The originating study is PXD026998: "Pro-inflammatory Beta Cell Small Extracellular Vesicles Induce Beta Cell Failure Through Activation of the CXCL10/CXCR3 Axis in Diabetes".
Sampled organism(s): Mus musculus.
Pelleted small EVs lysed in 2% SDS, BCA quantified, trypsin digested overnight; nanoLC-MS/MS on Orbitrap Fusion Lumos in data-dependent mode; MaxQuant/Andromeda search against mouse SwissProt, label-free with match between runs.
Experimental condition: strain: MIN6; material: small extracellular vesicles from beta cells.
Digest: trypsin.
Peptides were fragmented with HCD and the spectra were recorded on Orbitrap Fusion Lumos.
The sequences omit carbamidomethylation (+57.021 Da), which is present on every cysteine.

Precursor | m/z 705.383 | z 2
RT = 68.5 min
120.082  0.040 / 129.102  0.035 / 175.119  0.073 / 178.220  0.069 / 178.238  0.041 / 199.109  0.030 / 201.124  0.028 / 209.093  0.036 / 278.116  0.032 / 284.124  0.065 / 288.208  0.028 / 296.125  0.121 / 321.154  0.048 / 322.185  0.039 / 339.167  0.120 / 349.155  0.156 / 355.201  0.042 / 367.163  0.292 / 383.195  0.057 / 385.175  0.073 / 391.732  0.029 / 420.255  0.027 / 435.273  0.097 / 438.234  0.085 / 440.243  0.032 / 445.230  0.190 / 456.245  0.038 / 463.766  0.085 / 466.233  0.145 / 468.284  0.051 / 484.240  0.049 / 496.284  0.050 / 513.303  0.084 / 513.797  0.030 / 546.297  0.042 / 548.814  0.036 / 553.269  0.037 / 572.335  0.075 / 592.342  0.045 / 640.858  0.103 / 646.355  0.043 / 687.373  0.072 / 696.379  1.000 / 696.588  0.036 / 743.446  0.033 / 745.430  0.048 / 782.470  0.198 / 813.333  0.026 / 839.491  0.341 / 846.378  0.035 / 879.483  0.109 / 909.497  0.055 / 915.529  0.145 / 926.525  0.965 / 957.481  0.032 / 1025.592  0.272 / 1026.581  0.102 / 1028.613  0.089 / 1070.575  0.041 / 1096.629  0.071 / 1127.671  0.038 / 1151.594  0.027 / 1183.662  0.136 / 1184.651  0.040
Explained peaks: 175.12 is y_1 +R | 322.19 is y_2 +F | 435.27 is y_3 +L | 572.34 is y_4 +H | 782.47 is y_6 +PL | 391.73 is y_6^2+ | 839.49 is y_7 +G | 420.26 is y_7^2+ | 926.53 is y_8 +S | 463.77 is y_8^2+ | 1025.59 is y_9 +V | 513.30 is y_9^2+ | 1096.63 is y_10 +A | 548.81 is y_10^2+ | 1183.66 is y_11 +S | 592.34 is y_11^2+ | 640.86 is y_12^2+ +P | 385.18 is b_4 | 484.24 is b_5 +V | 909.50 is y_8-17 | 209.09 is b_2-18 | 296.13 is b_3-18 | 367.16 is b_4-18 | 466.23 is b_5-18 | 553.27 is b_6-18 | 957.48 is b_10-18 | 1070.58 is b_11-18 | 199.11 is a_2 | 456.25 is a_5 | 696.38 is p-18^2+ | 355.20 is int. PSAV | 120.08 is Imm-F
Assignment: EPSAVSGPLHLFR
Confidence in the match: near certain, 99%
Formula: C64H100N18O18 | Theoretical neutral mass: 1408.7463 Da | Matched intensity: 70% | Bond coverage: 11 of 12 | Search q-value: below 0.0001 | Measured neutral mass: 1408.751 Da | Stretches of unproven order: P8-L9